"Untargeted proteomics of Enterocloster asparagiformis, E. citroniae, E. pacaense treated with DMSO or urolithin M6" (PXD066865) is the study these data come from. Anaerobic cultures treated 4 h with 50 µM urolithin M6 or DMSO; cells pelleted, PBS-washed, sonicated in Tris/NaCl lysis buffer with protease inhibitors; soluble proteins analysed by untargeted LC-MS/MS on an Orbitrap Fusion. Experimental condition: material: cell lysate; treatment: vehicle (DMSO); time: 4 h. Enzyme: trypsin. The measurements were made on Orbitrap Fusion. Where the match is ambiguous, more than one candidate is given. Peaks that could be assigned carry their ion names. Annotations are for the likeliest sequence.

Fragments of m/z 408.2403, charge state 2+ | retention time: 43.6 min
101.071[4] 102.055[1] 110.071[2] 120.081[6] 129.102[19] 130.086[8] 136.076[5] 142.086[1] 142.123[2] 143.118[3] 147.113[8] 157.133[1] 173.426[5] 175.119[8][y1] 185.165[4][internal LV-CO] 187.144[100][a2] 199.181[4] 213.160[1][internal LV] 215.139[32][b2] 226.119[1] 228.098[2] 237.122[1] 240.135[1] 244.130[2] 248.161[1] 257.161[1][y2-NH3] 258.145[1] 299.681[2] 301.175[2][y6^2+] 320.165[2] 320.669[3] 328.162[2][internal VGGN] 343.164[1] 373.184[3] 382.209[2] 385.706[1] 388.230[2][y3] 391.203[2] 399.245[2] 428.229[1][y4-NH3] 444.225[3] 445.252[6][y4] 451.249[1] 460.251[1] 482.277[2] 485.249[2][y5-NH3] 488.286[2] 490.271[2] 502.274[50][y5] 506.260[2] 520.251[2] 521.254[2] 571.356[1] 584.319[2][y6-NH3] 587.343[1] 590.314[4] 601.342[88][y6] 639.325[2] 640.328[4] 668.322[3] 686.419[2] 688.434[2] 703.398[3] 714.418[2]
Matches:
1) TLVGGNVR, firm
Modifications: none | Molecular formula: C34H62N12O11 | Error: -0.1 ppm | Explained intensity: 68% | Backbone bonds with an ion: 5 of 7 | Source protein: TIGR00268 family protein (CLOSTASPAR_05202, C0D7F5) | Measured neutral mass: 814.466 Da